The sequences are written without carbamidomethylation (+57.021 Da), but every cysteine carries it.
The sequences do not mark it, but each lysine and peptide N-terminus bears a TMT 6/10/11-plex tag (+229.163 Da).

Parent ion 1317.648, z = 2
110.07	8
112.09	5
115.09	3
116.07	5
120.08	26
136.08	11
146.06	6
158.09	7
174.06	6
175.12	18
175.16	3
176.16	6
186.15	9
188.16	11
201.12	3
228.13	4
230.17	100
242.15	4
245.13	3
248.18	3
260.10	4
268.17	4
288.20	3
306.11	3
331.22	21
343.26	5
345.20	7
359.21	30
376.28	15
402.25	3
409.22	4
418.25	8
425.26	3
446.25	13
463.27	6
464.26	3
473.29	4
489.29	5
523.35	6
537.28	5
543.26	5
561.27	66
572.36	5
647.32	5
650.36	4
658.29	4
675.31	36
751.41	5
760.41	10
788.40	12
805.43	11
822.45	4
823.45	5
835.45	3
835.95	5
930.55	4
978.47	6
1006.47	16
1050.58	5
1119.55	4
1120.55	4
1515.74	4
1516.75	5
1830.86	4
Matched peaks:
Imm-R-NH3 112.09
Imm-F 120.08
Imm-Y 136.08
y1-NH3 158.09
y1 175.12
int. IS 201.12
int. NI 228.13
cleaved tag 230.17
int. LQ 242.15
y2-NH3 245.13
a1 331.22
b1 359.21
y3 409.22
a2 418.25
b2 446.25
y4 537.28
b3-H2O 543.26
b3 561.27
a4 647.32
y5 650.36
b4-NH3 658.29
b4 675.31
y6 751.41
a5 760.41
b5 788.40
y7-NH3 805.43
y7 822.45
a6 978.47
b6 1006.47
b7 1119.55
b7 13C 1120.55
y13 1515.74
y13 13C 1516.75
Interpretation: ESDNIW(diox)ISYSENIATLQFSR
Confidence: probable
Modifications: dioxidation on W6 | Elemental formula: C113[13C]4H177N28[15N]O40 | Monoisotopic mass: 2633.2812 Da | Intensity explained: 74% | Cleavages seen: 13 of 19 | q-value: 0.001 | From protein: Titin (Ttn, A2ASS6) | Position in protein: 8423-8442 | Order not fixed by the main ion series: S8-I13, F18-S19

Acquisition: Sample source (organism): Mus musculus. Sample details: strain: C57BL/6 background; material: tibialis anterior muscle; health: mixed: healthy and Duchenne muscular dystrophy models; time: 80 weeks of age; multiplexed genotypes: wild type, mdx, mdx52 (3 mice each); fraction: IEF fraction 21. The protease used was trypsin. Note that the data were acquired on Q Exactive with HCD fragmentation.